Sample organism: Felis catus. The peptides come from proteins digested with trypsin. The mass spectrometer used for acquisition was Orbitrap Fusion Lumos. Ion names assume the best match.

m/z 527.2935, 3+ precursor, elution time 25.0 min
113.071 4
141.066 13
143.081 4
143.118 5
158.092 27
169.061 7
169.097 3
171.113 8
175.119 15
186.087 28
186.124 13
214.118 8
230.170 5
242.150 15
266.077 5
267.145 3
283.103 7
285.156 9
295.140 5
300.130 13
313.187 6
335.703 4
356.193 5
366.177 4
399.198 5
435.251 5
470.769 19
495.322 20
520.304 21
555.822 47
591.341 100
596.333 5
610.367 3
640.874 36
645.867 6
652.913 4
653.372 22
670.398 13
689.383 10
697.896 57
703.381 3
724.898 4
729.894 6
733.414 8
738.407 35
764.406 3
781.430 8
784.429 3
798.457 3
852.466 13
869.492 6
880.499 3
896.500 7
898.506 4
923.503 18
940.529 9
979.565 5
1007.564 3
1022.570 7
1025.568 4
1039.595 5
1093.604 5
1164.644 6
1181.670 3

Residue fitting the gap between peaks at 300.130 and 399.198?
Observed 99.068, residue mass 99.068, matched to valine (V).

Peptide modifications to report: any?
Negative.

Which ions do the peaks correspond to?
175.119 → y1 +R
670.398 → y5
335.703 → y5^2
798.457 → y6 +Q
869.492 → y7 +A
435.251 → y7^2
940.529 → y8 +A
470.769 → y8^2
1039.595 → y9 +V
520.304 → y9^2
555.822 → y10^2 +A
1181.670 → y11 +A
591.341 → y11^2
640.874 → y12^2 +V
697.896 → y13^2 +N
733.414 → y14^2 +A
186.087 → b2 +NA
300.130 → b3 +N
399.198 → b4 +V
703.381 → b14^2
653.372 → y5-NH3
781.430 → y6-NH3
852.466 → y7-NH3
923.503 → y8-NH3
1022.570 → y9-NH3
1093.604 → y10-NH3
1164.644 → y11-NH3
689.383 → y13-NH3^2
724.898 → y14-NH3^2
169.061 → b2-NH3
283.103 → b3-NH3
764.406 → b9-H2O
158.092 → a2
143.081 → AA internal
143.118 → VA-CO internal
171.113 → VA internal
186.124 → NV-CO internal
214.118 → NV internal
242.150 → VAA internal
285.156 → ANV internal
313.187 → AAVA internal
356.193 → ANVA internal

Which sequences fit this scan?
1) NANVAAVAAQPLRER | 99%

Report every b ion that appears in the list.
b2, b3, b4 and b14.

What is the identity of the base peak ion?
The peak at m/z 591.341 comes from y11^2, that is, the last 11 residues (AAVAAQPLRER), charge 2+.

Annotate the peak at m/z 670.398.
The annotation at m/z 670.398 is y5, which stands for the last 5 residues (PLRER), charge 1+.

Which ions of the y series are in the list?
y1, y5, y6, y7, y8, y9, y10, y11, y12, y13 and y14.